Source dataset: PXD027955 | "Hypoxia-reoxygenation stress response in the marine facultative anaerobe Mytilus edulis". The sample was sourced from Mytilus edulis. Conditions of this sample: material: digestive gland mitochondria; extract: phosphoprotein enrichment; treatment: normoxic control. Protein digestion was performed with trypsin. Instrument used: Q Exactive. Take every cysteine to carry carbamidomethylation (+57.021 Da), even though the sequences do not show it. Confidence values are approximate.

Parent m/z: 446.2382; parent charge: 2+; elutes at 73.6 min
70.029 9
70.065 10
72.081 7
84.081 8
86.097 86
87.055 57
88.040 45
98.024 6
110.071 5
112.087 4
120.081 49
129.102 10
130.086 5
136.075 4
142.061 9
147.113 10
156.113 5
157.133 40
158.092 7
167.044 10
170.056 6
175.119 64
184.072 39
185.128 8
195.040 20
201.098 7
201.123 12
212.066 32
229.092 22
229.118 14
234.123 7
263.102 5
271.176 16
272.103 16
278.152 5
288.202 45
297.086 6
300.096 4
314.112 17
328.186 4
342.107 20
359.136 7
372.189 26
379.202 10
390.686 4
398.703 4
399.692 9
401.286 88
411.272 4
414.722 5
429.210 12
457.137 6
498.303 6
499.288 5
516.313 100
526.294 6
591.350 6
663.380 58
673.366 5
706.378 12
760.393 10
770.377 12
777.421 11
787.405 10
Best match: NNFDILR
Reliability: 99%
Formula: C39H62N12O12; Theoretical neutral mass: 890.4610 Da; Precursor error: +0.9 ppm; Matched intensity: 64%; Cleavages seen: 6 of 6; Source protein: Transmembrane protein 143 (MEDL_32206, A0A8S3SL11); Organism: Mytilus edulis; Neutral mass: 890.462 Da
Peak assignments: 516.313: y4 | 401.286: y3 | 86.097: immonium L/I | 175.119: y1 | 663.380: y5 | 87.055: a1 | 120.081: immonium F | 288.202: y2 | 88.040: immonium D | 212.066: b2-NH3 | 229.092: b2 | 271.176: y2-NH3 | 229.118: int. DI | 201.123: int. DI-CO | 777.421: y6 | 760.393: y6-NH3 | 359.136: b3-NH3 | 201.098: a2 | 158.092: y1-NH3 | 498.303: y4-H2O | 499.288: y4-NH3 | 263.102: int. FD | 112.087: immonium R-NH3